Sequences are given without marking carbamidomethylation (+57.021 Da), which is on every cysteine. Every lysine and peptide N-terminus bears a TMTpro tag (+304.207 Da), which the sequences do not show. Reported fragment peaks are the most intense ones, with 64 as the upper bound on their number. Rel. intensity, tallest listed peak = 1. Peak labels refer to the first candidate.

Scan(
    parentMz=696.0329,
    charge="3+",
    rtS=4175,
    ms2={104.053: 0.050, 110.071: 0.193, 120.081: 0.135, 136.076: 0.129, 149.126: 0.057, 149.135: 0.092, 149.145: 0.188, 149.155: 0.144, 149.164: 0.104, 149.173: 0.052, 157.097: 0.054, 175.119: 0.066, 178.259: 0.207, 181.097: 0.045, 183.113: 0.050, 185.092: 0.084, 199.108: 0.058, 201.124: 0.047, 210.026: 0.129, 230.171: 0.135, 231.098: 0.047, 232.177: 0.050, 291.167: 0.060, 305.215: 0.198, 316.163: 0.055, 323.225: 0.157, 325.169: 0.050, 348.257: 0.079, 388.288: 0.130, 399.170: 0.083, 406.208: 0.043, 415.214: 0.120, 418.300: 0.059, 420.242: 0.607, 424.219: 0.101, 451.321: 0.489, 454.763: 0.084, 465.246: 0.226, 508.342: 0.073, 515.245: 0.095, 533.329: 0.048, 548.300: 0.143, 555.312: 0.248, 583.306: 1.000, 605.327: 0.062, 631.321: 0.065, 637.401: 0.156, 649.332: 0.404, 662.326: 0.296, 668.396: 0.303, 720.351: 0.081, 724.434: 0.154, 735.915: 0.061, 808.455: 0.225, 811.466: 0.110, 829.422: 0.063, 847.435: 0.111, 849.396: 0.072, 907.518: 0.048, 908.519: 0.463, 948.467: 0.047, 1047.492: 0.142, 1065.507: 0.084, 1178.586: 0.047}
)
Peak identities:
104.05 → Imm-M
305.22 → whole tag
451.32 → y1
454.76 → y5++
465.25 → b1
631.32 → b3-H2O
637.40 → y2
649.33 → b3
724.43 → y3
811.47 → y4
829.42 → b5-H2O
847.44 → b5
908.52 → y5
1047.49 → b7-H2O
1065.51 → b7
1178.59 → b8
Peptide candidates:
#1 CPSPTMSLPSSWK [90%]
Modified residues: only the fixed ones | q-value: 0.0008 | Taxon: Mus musculus | Measured neutral mass: 2085.077 Da | Residues the ladder does not order: P2-S3, P4-T5, M6-S7

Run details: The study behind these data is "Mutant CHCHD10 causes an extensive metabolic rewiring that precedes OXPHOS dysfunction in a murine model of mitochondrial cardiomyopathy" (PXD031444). Sample from Mus musculus. The peptides come from proteins digested with trypsin. Instrument: Orbitrap Fusion Lumos, HCD.